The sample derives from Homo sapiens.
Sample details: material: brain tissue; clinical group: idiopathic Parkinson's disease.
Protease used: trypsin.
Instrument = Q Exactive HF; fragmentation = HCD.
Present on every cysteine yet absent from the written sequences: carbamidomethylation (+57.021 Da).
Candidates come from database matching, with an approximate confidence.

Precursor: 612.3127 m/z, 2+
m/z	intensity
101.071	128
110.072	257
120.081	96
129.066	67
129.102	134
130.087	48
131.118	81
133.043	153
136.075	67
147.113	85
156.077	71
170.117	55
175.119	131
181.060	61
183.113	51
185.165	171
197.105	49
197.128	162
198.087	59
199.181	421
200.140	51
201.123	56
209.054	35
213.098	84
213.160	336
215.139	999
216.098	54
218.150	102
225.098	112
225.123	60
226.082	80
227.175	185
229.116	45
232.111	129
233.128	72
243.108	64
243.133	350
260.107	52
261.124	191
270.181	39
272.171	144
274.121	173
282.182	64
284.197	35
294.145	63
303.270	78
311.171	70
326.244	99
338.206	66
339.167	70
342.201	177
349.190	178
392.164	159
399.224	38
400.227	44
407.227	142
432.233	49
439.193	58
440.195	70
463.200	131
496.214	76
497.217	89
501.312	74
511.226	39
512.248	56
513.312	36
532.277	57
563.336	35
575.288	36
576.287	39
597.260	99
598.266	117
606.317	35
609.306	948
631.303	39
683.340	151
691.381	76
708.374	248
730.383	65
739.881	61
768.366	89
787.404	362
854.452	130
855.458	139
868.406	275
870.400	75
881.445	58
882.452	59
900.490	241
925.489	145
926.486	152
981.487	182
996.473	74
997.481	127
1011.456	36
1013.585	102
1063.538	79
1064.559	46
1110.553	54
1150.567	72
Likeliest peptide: EIICVPYMAK
ID confidence: tentative
Competing matches: ELICVPYMAK, tentative
Observed mass: 1222.611 Da
Assigned peaks (top candidate): {"y1-H2O": 129.102, "y1-NH3": 130.087, "imm(C(cam))": 133.043, "imm(Y)": 136.075, "y1": 147.113, "y2-H2O": 200.140, "y2-NH3": 201.123, "a2": 215.139, "y2": 218.150, "b2-H2O": 225.123, "b2": 243.133, "b3-H2O": 338.206, "y3": 349.190, "int. PYM": 392.164, "int. PYMA": 463.200, "y4": 512.248, "y5": 609.306, "y6": 708.374, "y7": 868.406, "y8": 981.487}